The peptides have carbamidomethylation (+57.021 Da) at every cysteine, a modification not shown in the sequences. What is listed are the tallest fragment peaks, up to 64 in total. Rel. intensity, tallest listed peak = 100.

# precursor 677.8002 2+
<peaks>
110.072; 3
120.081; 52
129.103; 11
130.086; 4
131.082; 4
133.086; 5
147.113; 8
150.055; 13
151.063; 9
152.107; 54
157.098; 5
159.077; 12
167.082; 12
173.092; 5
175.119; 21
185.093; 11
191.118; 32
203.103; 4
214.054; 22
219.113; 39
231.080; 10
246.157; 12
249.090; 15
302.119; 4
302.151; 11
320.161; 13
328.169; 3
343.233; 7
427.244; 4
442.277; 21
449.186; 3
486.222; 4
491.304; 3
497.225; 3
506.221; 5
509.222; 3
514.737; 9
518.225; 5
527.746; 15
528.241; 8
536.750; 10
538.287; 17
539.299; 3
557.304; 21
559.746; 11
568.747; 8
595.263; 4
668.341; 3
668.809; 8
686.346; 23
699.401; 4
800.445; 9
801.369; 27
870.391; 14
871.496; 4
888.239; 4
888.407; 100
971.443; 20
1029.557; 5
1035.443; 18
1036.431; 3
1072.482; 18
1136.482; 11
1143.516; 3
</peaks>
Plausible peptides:
* FATM(ox)SDEDK(cr)AR, probability 99%
Mods: oxidation on M4 and crotonylation on K9; Taxon: Escherichia coli; Measured neutral mass: 1353.586 Da; Order taken from the database: F1-A2
Interpreted peaks: 120.081 [imm F]; 173.092 [int. AT]; 175.119 [y1]; 191.118 [a2]; 219.113 [b2]; 231.080 [int. TM(ox)-H2O]; 246.157 [y2]; 249.090 [int. TM(ox)]; 302.151 [b3-H2O]; 320.161 [b3]; 442.277 [y3]; 449.186 [b4-H2O]; 486.222 [y8-CH4SO++]; 509.222 [y8-H2O++]; 518.225 [y8++]; 536.750 [y9-CH4SO++]; 539.299 [y4-H2O]; 557.304 [y4]; 559.746 [y9-H2O++]; 568.747 [y9++]; 595.263 [y10-H2O++]; 668.341 [y5-H2O]; 686.346 [y5]; 801.369 [y6]; 870.391 [y7-H2O]; 888.407 [y7]; 971.443 [y8-CH4SO]; 1035.443 [y8]; 1136.482 [y9]

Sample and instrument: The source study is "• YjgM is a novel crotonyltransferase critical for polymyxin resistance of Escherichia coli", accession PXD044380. The sample was obtained from Escherichia coli. The sample: material: whole-cell protein; genotype: wild type; extract: crotonyl-lysine peptide enrichment. Digestion of the proteins employed trypsin. Acquired on Q Exactive with HCD.